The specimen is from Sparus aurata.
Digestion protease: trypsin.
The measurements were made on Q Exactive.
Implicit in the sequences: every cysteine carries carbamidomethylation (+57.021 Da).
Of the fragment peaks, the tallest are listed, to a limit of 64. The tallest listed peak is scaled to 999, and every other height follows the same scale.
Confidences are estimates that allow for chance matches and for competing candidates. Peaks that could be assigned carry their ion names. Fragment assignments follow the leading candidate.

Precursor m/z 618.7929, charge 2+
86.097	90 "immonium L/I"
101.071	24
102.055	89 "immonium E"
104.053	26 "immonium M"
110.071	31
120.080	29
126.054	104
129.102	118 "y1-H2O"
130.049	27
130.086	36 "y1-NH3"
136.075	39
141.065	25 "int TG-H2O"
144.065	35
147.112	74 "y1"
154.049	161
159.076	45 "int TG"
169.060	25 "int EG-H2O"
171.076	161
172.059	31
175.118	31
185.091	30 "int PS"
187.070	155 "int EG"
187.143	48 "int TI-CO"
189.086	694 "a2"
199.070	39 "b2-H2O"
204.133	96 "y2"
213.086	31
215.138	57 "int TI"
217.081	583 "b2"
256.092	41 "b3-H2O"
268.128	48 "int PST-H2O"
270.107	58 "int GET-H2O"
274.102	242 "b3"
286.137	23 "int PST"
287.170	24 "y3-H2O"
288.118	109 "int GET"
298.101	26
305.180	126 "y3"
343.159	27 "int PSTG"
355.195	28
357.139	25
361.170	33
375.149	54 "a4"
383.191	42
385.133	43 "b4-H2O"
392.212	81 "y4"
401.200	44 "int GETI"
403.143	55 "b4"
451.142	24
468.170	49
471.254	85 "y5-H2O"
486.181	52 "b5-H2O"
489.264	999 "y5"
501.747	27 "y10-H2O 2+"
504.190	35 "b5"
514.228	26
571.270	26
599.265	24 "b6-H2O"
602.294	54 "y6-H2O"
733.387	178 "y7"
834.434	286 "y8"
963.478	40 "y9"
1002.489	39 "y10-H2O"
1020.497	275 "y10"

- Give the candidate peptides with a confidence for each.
  - SEGETIMPSTGK: firm